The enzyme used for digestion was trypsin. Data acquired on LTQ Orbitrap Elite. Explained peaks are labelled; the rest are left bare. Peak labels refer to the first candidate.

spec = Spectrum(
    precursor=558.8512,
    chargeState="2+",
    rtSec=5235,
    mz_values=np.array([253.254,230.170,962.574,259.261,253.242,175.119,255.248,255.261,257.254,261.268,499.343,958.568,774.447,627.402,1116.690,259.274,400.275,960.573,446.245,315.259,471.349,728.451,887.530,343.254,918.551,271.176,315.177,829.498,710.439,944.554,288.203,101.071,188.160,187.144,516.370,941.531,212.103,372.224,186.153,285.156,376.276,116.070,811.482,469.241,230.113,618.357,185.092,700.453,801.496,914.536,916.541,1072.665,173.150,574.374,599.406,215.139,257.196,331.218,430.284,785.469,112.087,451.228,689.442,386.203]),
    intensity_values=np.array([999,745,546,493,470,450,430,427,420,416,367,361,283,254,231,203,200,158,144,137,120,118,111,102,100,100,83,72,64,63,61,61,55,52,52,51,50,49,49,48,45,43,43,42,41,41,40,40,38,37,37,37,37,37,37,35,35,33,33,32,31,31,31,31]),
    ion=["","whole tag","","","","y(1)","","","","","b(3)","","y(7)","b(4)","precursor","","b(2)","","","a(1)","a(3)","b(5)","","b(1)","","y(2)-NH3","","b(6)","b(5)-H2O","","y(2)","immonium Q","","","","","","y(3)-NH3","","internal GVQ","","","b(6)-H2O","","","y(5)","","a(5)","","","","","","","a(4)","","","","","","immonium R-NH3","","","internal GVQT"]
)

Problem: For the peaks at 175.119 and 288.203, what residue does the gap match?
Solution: The distance between the peaks is 113.084, which fits the residue mass of leucine or isoleucine (L/I), 113.084.

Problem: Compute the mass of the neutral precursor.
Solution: 1115.688 Da, which is the difference m/z − 1.00728 multiplied by 2.

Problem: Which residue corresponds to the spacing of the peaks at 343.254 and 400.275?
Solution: Peak-to-peak difference 57.021; matches glycine (G), residue mass 57.021.

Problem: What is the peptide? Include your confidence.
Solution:
1. [TMT6plex]-IGVQTTLR (0.99)

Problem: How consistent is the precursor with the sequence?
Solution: That is an error of +1.2 ppm, since the calculated m/z is 558.8506.

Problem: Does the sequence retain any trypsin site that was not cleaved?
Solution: None.